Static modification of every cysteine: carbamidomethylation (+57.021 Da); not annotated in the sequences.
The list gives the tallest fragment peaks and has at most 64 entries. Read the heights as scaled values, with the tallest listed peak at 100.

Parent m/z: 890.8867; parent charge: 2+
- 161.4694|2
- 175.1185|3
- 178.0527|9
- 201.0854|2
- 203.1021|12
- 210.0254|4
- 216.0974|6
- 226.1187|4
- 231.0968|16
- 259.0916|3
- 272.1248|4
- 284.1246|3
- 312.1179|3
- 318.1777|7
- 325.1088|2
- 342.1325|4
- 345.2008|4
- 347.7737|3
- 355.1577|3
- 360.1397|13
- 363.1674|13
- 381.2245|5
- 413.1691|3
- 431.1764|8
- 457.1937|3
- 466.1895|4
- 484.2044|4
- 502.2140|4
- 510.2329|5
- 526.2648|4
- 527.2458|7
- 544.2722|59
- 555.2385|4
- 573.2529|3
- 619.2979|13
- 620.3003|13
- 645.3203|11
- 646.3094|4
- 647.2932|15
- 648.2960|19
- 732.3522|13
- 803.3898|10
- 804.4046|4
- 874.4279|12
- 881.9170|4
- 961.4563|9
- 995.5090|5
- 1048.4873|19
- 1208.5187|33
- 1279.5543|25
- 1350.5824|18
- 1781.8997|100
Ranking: {"TEEAAACSSAASTPEGNK": 0.99}
PTMs: only the fixed ones | Elemental formula: C69H113N21O32S | Error: +0.4 ppm | Share of listed intensity explained: 55% | Bonds covered: 13 of 17 | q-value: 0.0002 | Source protein: UDP-N-acetylglucosamine transferase subunit ALG13 (Alg13, Q9D8C3) | Location: 412-429 | Neutral mass: 1779.759 Da
Peaks accounted for: 201.0854 int EA, 203.1021 a(2), 231.0968 b(2), 259.0916 int EE, 272.1248 int EAA, 284.1246 int PEG, 318.1777 y(3), 342.1325 b(3)-H2O, 360.1397 b(3), 413.1691 b(4)-H2O, 431.1764 b(4), 484.2044 b(5)-H2O, 502.2140 b(5), 526.2648 y(5)-H2O, 527.2458 y(5)-NH3, 544.2722 y(5), 555.2385 b(6)-H2O, 573.2529 b(6), 645.3203 y(6), 732.3522 y(7), 803.3898 y(8), 874.4279 y(9), 961.4563 y(10), 1048.4873 y(11), 1208.5187 y(12), 1279.5543 y(13), 1350.5824 y(14)

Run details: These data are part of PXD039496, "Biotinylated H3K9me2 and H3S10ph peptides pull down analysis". The analysed material came from Mus musculus. enzyme=trypsin. These spectra were measured on Orbitrap Fusion Lumos. Multiply charged fragments may be listed at their singly charged m/z, since the data were charge-deconvoluted.